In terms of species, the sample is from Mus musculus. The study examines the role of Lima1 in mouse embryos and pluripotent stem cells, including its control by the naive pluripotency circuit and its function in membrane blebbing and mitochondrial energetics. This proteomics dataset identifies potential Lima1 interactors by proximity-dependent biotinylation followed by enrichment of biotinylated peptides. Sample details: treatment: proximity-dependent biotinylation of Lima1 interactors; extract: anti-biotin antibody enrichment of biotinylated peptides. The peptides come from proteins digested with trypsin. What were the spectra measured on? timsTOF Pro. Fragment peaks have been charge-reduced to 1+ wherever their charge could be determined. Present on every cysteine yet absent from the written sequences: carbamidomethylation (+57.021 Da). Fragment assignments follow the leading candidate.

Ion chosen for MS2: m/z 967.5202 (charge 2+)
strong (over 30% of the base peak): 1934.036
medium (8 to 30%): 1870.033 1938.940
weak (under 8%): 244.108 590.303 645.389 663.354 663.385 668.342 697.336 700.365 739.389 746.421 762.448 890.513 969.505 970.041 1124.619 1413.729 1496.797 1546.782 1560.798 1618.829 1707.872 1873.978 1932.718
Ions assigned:
663.385,y(5)
762.448,y(6)
890.513,y(7)
1124.619,y(9)
1413.729,y(12)
1560.798,y(13)
1707.872,y(14)
668.342,b(5)
739.389,b(6)
700.365,b(12)^2
1546.782,b(13)
1496.797,y(13)-64
746.421,b(7)-64
1934.036,precursor
Peptide: LLFFM(+15.99)AAPHQVQFIQK
Chance of being right: 99%
Elemental formula: C93H140N22O21S | Theoretical neutral mass: 1933.0284 Da | Precursor error: -1.3 ppm | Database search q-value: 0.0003 | Measured neutral mass: 1933.026 Da